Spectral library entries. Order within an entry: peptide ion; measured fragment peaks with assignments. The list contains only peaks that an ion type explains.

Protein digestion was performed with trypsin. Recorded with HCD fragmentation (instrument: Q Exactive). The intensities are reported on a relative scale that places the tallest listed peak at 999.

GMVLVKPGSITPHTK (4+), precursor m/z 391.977
110.071 / 57 = imm. H, 129.102 / 999 = y1-18,
130.086 / 91 = y1-17, 147.112 / 100 = y1,
161.074 / 533 = a2, 189.068 / 337 = b2,
230.148 / 18 = y2-18, 241.638 / 93 = y4^2,
242.112 / 34 = int. PGS, 248.159 / 120 = y2,
288.137 / 72 = b3, 292.162 / 38 = y5^2,
336.165 / 38 = int. TPH, 355.195 / 35 = int. PGSI,
367.208 / 31 = y3-18, 370.206 / 41 = int. KPGS,
385.217 / 110 = y3, 426.587 / 44 = y12^3,
456.240 / 19 = int. PGSIT, 460.251 / 138 = y9-18^2,
464.260 / 66 = y4-18, 469.256 / 426 = y9^2,
482.269 / 395 = y4, 524.297 / 95 = y10-18^2,
533.304 / 255 = y10^2, 565.310 / 17 = y5-18,
574.327 / 32 = y11-17^2, 582.837 / 106 = y11^2,
583.322 / 172 = y5, 639.379 / 94 = y12^2,
696.403 / 37 = y6, 783.433 / 44 = y7,
840.453 / 101 = y8, 919.495 / 67 = y9-18,
937.506 / 541 = y9
Confidence: very high

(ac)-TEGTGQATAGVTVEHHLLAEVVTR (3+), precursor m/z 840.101
175.118 / 283 = y1, 186.086 / 69 = int. GQ,
187.070 / 74 = int. EG, 199.179 / 100 = int. LL-28,
201.123 / 92 = int. VT, 227.174 / 99 = int. LL,
255.096 / 237 = b2-18, 273.107 / 75 = b2,
330.129 / 352 = b3, 403.180 / 82 = a4,
413.164 / 123 = b4-18, 431.175 / 271 = b4,
470.189 / 195 = b5-18, 598.243 / 162 = b6-18,
674.394 / 105 = y6, 687.289 / 228 = b7,
743.403 / 88 = y13-18^2, 752.420 / 256 = y13^2,
787.469 / 128 = y7, 792.415 / 126 = y23^3,
801.945 / 81 = y14^2, 830.461 / 550 = y15^2,
834.090 / 161 = prec-18^3, 865.979 / 506 = y16^2,
900.553 / 102 = y8, 916.502 / 979 = y17^2,
943.516 / 129 = y18-17^2, 952.019 / 999 = y18^2,
1007.537 / 157 = y19-17^2, 1016.053 / 228 = y19^2,
1035.538 / 94 = y20-18^2, 1037.612 / 128 = y9,
1044.562 / 813 = y20^2, 1095.089 / 160 = y21^2,
1115.081 / 74 = y22-17^2, 1123.599 / 241 = y22^2,
1174.666 / 100 = y10, 1303.715 / 119 = y11,
1503.819 / 79 = y13, 1504.812 / 83 = y13 isotope
Confidence: very high